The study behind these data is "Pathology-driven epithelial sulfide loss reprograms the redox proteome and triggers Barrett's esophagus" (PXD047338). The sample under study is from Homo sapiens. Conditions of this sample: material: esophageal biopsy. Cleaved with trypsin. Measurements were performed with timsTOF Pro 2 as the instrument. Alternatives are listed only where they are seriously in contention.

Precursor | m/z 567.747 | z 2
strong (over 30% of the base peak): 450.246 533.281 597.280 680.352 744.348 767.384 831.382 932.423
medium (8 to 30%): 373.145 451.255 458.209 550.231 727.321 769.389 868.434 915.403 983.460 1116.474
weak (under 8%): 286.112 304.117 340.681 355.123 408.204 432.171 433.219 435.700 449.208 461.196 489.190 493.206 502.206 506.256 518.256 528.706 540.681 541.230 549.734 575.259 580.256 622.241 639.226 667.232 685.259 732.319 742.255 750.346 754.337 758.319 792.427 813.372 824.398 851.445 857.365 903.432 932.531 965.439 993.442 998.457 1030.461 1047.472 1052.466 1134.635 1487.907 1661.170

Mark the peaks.
450.246 y3 +FQR, 597.280 y4 +M(+15.99), 744.348 y5 +F, 831.382 y6 +S, 932.423 y7 +T, 1047.472 y8 +D, 304.117 b3 +SDT, 685.259 b6 +SFM(+15.99), 433.219 y3-NH3, 533.281 y4-CH4SO, 580.256 y4-NH3, 680.352 y5-CH4SO, 727.321 y5-NH3, 767.384 y6-CH4SO, 813.372 y6-H2O, 868.434 y7-CH4SO, 915.403 y7-NH3, 458.209 y7-NH3^2, 983.460 y8-CH4SO, 667.232 b6-H2O

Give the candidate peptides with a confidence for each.
#1 SDTSFM(+15.99)FQR | 99%

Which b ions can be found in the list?
b3 and b6.

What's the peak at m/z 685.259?
m/z 685.259, ion b6, the first 6 residues (SDTSFM), charge 1+.

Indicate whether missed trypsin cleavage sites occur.
Zero missed sites.